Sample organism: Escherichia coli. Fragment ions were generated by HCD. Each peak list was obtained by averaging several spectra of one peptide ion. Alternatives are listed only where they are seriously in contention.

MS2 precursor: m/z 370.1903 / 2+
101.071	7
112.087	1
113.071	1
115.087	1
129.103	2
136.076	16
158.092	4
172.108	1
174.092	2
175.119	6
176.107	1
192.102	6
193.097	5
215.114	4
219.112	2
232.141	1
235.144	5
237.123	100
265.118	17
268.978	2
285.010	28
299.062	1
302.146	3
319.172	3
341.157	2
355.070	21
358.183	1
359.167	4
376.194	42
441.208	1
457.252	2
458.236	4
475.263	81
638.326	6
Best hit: TYVGSGR - near certain
Modified residues: none | Theoretical neutral mass: 738.3661 Da | Bonds covered: 6 of 6
Fragment matches: 112.087 imm. R-NH3 | 136.076 imm. Y | 158.092 y1-NH3 | 175.119 y1 | 215.114 y2-NH3 | 232.141 y2 | 237.123 a2 | 265.118 b2 | 302.146 y3-NH3 | 319.172 y3 | 358.183 y4-H2O | 359.167 y4-NH3 | 376.194 y4 | 457.252 y5-H2O | 458.236 y5-NH3 | 475.263 y5 | 638.326 y6